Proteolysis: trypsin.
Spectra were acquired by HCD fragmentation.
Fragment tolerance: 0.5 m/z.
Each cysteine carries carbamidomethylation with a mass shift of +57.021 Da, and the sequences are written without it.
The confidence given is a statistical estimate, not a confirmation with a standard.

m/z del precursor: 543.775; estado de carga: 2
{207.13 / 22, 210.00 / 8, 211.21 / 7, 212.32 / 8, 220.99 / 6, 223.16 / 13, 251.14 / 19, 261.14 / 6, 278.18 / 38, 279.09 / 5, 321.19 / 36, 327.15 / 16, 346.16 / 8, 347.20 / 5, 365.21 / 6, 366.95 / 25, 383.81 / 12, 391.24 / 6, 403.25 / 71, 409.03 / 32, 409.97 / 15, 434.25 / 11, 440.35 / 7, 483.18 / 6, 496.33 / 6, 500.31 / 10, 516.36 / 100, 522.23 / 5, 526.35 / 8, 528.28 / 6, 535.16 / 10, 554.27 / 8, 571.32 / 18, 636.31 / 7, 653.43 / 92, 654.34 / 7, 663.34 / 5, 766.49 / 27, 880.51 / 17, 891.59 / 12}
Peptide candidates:
  [+43.0058]-YNLHLGGNR, 0.90
Chemical formula: C46H71N17O14
Bond coverage: 6 of 8
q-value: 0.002
Precursor neutral mass: 1085.535 Da
Assignments:
y5 516.36
y6 653.43
y4 403.25
b2 321.19
y7 766.49
b1 207.13
b4 571.32
y8 880.51
y6^2 327.15
y7^2 383.81
b3 434.25
p-H2O^2 535.16
y3 346.16
b4-NH3 554.27
y6 13C 654.34
y6-NH3 636.31